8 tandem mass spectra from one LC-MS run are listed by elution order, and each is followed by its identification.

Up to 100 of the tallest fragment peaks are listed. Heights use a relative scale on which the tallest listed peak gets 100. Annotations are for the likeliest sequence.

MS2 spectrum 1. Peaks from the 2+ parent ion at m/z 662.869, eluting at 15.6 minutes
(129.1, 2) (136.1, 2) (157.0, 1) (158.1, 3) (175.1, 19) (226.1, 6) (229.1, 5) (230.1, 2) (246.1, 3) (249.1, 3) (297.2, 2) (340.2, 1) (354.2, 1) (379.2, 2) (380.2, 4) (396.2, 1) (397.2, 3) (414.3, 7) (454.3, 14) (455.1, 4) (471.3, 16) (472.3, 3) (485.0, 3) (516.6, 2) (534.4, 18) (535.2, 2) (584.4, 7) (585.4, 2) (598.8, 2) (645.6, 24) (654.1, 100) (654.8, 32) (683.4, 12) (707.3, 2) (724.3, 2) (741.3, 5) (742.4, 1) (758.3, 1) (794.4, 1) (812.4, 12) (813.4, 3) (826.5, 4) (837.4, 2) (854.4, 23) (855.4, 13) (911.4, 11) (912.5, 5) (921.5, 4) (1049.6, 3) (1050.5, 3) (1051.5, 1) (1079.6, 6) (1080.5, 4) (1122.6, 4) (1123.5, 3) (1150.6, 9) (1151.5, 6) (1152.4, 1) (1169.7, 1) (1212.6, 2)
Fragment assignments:
ion	m/z
y1+ +R	175.1
y2+ +A	246.1
y4+ +PQ	471.3
y5+ +L	584.4
y6+ +V	683.4
y7+ +E	812.4
y8+ +V	911.4
y9++ +R	534.4
y10++ +E	598.8
b3+ +QER	414.3
b6+ +VEV	741.3
b7+ +L	854.4
b9+ +PQ	1079.6
b10+ +A	1150.6
y1-H2O+	157.0
y1-NH3+	158.1
y2-NH3+	229.1
y4-NH3+	454.3
y7-H2O+	794.4
y9-H2O+	1049.6
y9-NH3+	1050.5
b3-H2O+	396.2
b3-NH3+	397.2
b7-NH3+	837.4
a10+	1122.6
parent-H2O++	654.1
y4-NH3+ isotope	455.1
y4+ isotope	472.3
y5+ isotope	585.4
b6+ isotope	742.4
y7+ isotope	813.4
b7+ isotope	855.4
y8+ isotope	912.5
b9+ isotope	1080.5
b10+ isotope	1151.5
Candidates:
- QERVEVLPQAR (confidence 99%)
Matched intensity: 75%; Species: Homo sapiens; Measured neutral mass: 1323.723 Da; Residues whose order the peaks leave open: P8-Q9

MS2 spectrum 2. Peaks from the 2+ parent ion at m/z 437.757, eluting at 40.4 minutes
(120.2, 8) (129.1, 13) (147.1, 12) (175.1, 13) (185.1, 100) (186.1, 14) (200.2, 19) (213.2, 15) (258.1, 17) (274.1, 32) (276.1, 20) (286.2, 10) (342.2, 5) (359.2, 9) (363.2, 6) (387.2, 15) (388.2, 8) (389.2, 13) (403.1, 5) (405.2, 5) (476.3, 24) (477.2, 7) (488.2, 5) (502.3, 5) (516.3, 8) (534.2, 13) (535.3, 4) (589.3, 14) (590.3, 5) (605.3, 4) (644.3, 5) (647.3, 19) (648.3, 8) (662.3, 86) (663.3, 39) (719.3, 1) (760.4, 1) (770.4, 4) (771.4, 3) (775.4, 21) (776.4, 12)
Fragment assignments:
ion	m/z
y1+ +K	147.1
y5+	605.3
y6+ +G	662.3
y7+ +L	775.4
b2+ +VL	213.2
y1-H2O+	129.1
y6-H2O+	644.3
a2+	185.1
y6+ isotope	663.3
y7+ isotope	776.4
Candidates:
- VLGCELLK (confidence 90%)
Species: Homo sapiens; Measured neutral mass: 873.499 Da

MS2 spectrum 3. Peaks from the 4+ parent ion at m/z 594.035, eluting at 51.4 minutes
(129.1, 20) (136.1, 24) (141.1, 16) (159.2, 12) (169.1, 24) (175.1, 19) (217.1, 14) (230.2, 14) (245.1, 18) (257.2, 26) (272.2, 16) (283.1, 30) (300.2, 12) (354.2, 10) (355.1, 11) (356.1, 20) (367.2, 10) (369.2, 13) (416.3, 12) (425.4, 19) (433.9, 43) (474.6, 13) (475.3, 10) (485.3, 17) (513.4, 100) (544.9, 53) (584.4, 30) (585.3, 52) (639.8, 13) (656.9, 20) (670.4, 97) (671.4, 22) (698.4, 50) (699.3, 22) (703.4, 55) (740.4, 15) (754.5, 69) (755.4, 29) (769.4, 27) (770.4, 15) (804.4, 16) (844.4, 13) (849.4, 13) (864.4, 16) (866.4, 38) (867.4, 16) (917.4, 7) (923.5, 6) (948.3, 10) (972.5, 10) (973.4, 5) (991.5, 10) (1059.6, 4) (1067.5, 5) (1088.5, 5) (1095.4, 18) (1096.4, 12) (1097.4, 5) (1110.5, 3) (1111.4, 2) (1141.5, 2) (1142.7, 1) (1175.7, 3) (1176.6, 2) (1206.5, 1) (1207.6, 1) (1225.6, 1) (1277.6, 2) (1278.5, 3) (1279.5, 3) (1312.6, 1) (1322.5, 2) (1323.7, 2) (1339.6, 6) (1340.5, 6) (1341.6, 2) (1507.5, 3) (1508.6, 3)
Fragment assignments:
ion	m/z
y1+ +R	175.1
y3+ +LQ	416.3
y4+ +P	513.4
y4++	257.2
y5+ +A	584.4
y6+ +N	698.4
y7+ +A	769.4
y8+ +P	866.4
y8++	433.9
y12+	1278.5
y12++	639.8
b2+ +TQ	230.2
b3+ +H	367.2
b5+ +CD	585.3
b8+ +PEH	948.3
b8++	474.6
b9+ +F	1095.4
b11+ +PF	1339.6
b11++	670.4
b13+ +PA	1507.5
b13++	754.5
y8-NH3+	849.4
b11-NH3+	1322.5
a9+	1067.5
y6+ isotope	699.3
y7+ isotope	770.4
y8+ isotope	867.4
b9+ isotope	1096.4
y12+ isotope	1279.5
b13+ isotope	1508.6
Candidates:
- TQHCDPEHFPFPAPANAPLQR (confidence 90%)
Species: Homo sapiens; Measured neutral mass: 2372.111 Da

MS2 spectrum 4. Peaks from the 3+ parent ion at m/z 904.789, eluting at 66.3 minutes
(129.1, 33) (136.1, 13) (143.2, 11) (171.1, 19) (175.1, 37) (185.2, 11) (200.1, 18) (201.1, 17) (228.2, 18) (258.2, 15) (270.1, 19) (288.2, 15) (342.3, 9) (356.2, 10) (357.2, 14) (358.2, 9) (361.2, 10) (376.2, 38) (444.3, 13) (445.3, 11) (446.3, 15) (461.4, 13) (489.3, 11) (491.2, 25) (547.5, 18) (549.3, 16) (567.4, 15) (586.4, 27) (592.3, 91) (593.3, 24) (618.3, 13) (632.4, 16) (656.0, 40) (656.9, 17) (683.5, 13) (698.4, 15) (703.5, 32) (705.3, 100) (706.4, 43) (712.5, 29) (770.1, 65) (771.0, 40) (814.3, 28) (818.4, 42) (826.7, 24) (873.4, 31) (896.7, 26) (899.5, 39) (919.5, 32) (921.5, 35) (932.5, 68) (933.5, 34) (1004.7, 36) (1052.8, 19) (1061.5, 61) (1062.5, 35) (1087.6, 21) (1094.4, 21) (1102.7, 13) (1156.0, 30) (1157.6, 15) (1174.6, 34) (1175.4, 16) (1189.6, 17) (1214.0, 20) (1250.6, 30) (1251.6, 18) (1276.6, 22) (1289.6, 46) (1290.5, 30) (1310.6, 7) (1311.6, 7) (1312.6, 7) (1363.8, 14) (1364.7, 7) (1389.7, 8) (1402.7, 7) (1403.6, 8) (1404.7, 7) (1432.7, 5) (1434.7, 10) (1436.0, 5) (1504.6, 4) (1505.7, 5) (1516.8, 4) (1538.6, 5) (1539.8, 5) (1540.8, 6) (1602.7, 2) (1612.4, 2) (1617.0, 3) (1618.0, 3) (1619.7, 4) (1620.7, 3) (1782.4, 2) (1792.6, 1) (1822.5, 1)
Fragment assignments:
ion	m/z
y1+ +R	175.1
y3+ +SN	376.2
y4+ +D	491.2
y5+ +T	592.3
y6+ +I	705.3
y7+ +L	818.4
y8+ +N	932.5
y9+ +E	1061.5
y10+ +L	1174.6
y11+ +D	1289.6
y12+ +L	1402.7
y13+ +N	1516.8
y14+ +C	1619.7
y16++ +TA	896.7
b2+ +VA	171.1
b5+ +MKH	567.4
b9+	921.5
b9++	461.4
b11++ +TA	547.5
b13+ +CN	1310.6
b13++	656.0
b14++ +L	712.5
b15++ +D	770.1
b16++ +L	826.7
b18+++ +EN	632.4
b19++ +L	1004.7
y10-NH3+	1157.6
y14-NH3+	1602.7
b5-H2O+	549.3
b14-H2O++	703.5
b21-H2O++	1102.7
y5+ isotope	593.3
y6+ isotope	706.4
y8+ isotope	933.5
y9+ isotope	1062.5
y10+ isotope	1175.4
y11+ isotope	1290.5
b13+ isotope	1311.6
y12+ isotope	1403.6
y14+ isotope	1620.7
Candidates:
- VAMKHPSAVTACNLDLENLITDSNR (confidence 90%)
Species: Homo sapiens; Measured neutral mass: 2711.345 Da

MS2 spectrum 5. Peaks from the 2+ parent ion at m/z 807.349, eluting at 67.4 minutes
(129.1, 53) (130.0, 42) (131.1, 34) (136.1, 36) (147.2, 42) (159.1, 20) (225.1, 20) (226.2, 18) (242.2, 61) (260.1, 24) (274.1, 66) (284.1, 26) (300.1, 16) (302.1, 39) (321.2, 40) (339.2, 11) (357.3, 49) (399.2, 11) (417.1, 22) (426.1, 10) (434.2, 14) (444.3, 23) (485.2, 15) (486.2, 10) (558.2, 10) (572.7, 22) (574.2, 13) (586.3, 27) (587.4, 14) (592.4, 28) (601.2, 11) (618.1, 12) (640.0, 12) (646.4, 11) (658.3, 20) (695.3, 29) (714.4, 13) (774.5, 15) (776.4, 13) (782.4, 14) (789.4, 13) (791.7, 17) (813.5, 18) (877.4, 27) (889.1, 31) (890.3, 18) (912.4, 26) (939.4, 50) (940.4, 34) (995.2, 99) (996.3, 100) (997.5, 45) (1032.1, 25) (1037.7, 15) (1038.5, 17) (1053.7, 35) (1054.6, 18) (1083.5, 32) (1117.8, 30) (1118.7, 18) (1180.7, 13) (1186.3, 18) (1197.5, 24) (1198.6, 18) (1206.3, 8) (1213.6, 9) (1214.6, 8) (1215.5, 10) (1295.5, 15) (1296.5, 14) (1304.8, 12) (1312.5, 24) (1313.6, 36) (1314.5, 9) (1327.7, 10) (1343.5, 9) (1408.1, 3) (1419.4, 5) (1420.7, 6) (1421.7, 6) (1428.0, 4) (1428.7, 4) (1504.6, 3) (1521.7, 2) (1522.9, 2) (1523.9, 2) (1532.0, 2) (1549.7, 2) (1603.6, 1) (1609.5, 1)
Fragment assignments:
ion	m/z
y1+ +K	147.2
y3+ +SS	321.2
y4+ +I	434.2
y6+ +GT	592.4
y7+ +C	695.3
y9+ +PF	939.4
y11+ +SG	1083.5
y12+ +N	1197.5
y13+ +D	1312.5
b2+ +DW	302.1
b3+ +D	417.1
b5+ +NS	618.1
y1-H2O+	129.1
b2-H2O+	284.1
b3-H2O+	399.2
b5-NH3+	601.2
b6-NH3+	658.3
a2+	274.1
W immonium	159.1
y9+ isotope	940.4
y12+ isotope	1198.6
Candidates:
- DWDNSGPFCGTISSK (confidence 90%)
Species: Homo sapiens; Measured neutral mass: 1612.683 Da

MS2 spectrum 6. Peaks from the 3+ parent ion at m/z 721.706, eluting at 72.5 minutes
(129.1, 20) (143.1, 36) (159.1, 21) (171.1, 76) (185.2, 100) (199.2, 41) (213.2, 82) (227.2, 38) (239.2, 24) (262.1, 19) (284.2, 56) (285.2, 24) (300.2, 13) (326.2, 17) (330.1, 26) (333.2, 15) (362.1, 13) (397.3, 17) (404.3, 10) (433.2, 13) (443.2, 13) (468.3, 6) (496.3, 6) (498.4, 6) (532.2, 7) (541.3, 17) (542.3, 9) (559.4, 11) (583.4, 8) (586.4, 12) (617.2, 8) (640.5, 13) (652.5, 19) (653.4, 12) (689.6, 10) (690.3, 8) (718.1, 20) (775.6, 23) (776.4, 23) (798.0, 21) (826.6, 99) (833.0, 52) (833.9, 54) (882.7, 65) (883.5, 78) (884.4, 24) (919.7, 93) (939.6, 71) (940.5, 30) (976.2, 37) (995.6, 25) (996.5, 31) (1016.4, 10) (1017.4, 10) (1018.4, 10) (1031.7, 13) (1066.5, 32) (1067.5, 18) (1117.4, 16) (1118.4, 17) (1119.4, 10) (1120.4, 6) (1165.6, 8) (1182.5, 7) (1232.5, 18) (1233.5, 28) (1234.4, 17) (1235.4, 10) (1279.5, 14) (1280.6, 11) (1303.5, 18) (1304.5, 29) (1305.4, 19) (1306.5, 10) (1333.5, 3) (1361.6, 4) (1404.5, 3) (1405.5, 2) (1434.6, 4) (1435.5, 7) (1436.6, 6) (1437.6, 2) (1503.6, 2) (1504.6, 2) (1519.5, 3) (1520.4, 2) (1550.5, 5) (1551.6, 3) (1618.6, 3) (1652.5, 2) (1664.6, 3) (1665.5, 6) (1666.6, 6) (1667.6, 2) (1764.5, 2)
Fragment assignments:
ion	m/z
y8+	995.6
y8++	498.4
y9+ +A	1066.5
y10+ +V	1165.6
y10++	583.4
y11+ +N	1279.5
y11++	640.5
y14++ +TDV	798.0
y15++ +G	826.6
y16++ +W	919.7
y17++ +I	976.2
b2+ +LV	213.2
b3+ +I	326.2
y3-NH3+	433.2
y12-NH3+	1361.6
a2+	185.2
a5+	541.3
W immonium	159.1
y9+ isotope	1067.5
y11+ isotope	1280.6
Candidates:
- LVIWGTDVNVAACKENFQR (confidence 90%)
Species: Homo sapiens; Measured neutral mass: 2162.096 Da

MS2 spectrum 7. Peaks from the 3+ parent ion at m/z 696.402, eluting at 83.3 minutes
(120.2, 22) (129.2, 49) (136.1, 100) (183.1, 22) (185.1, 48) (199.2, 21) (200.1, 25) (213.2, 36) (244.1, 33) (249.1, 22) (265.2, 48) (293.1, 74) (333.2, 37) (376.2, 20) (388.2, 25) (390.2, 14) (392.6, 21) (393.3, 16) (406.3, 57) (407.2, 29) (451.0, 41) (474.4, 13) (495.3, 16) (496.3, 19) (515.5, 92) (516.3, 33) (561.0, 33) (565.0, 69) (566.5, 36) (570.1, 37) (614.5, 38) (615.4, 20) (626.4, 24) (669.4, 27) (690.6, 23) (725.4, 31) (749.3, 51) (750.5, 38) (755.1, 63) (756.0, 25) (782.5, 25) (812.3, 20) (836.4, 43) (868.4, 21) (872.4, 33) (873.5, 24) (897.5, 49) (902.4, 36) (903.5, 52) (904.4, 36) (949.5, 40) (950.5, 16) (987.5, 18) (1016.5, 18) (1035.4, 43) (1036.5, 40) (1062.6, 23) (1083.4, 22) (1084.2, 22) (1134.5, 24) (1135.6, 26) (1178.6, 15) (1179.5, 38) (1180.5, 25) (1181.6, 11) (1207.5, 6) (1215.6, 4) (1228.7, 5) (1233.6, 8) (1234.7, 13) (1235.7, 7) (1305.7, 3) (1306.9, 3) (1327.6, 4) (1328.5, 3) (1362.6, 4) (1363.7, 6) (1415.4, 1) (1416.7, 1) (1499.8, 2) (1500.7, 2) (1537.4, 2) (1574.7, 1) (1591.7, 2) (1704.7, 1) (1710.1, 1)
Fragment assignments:
ion	m/z
y3+ +NEK	390.2
y7+	836.4
y8+ +I	949.5
y9+ +L	1062.6
y11+ +DK	1305.7
y16++	902.4
b6+	669.4
b7+ +L	782.5
b8+ +D	897.5
b10++ +KL	570.1
b11++ +I	626.4
b13+++ +TM	495.3
y1-H2O+	129.2
parent-H2O+++	690.6
y8+ isotope	950.5
y11+ isotope	1306.9
Candidates:
- QRVTAILDKLITMTINEK (confidence 90%)
Matched intensity: 19%; Species: Homo sapiens; Measured neutral mass: 2086.184 Da; Residues whose order the peaks leave open: Q1-R2, V3-I6, T12-M13, T14-I15, N16-K18

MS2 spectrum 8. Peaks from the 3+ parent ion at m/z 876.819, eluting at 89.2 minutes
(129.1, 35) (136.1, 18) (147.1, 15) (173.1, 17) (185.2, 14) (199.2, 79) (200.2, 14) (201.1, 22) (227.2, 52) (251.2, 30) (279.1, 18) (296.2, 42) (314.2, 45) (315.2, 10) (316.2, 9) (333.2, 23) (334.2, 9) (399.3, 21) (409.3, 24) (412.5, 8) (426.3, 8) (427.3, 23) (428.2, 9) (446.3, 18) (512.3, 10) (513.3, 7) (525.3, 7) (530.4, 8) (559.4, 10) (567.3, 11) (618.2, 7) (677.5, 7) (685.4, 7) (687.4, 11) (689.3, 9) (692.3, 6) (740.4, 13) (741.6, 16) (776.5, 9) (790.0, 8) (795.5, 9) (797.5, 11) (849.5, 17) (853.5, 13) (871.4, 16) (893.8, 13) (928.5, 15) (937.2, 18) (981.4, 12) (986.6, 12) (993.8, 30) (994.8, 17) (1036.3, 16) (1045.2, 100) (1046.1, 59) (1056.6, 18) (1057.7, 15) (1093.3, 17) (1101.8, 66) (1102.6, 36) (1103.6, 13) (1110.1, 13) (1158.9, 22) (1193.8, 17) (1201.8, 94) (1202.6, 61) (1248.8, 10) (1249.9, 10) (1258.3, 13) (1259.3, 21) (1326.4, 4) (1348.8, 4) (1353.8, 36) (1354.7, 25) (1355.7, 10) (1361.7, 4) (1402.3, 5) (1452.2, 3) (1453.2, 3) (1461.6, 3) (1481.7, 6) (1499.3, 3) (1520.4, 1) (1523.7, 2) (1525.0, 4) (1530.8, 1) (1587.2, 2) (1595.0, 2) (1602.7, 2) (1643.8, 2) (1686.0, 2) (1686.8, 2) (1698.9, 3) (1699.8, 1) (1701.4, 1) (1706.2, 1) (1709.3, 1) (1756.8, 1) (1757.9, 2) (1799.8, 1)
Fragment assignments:
ion	m/z
y1+ +K	147.1
y2+ +W	333.2
y3+ +L	446.3
y4+ +I	559.4
y5+ +Q	687.4
y7+ +QL	928.5
y8+ +Q	1056.6
y11+ +PTV	1353.8
y11++	677.5
y12++ +K	741.6
y14++ +SE	849.5
y17++ +NSS	993.8
y18++ +C	1045.2
y19++ +I	1101.8
y21++ +SL	1201.8
y22++ +L	1258.3
b2+ +IL	227.2
b3+ +S	314.2
b4+ +L	427.3
y1-H2O+	129.1
b3-H2O+	296.2
b4-H2O+	409.3
b7-NH3+	740.4
a2+	199.2
a4+	399.3
b4+ isotope	428.2
y8+ isotope	1057.7
Candidates:
- ILSLICNSSSEKPTVQQLQILWK (confidence 90%)
Species: Homo sapiens; Measured neutral mass: 2627.435 Da

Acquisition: Sample origin: Homo sapiens. The study asks whether the two splice isoforms of CDC42, the ubiquitous (CDC42u) and the brain isoform (CDC42b), bind different partners. GFP-tagged constitutively active forms of each isoform, and a GFP-only control, were expressed in HEK cells and pulled down with GFP-Trap beads. Co-precipitated proteins were identified by LC-MS/MS with 4 replicates per condition. Sample conditions: strain: HEK; material: cell lysate; extract: GFP-Trap immunoprecipitation, on-bead trypsin/LysC digest; time: 2 days after transfection. enzyme=trypsin. The instrument was Orbitrap Fusion, and the fragmentation method was HCD. The fragment scans are low resolution (about ±0.5 m/z).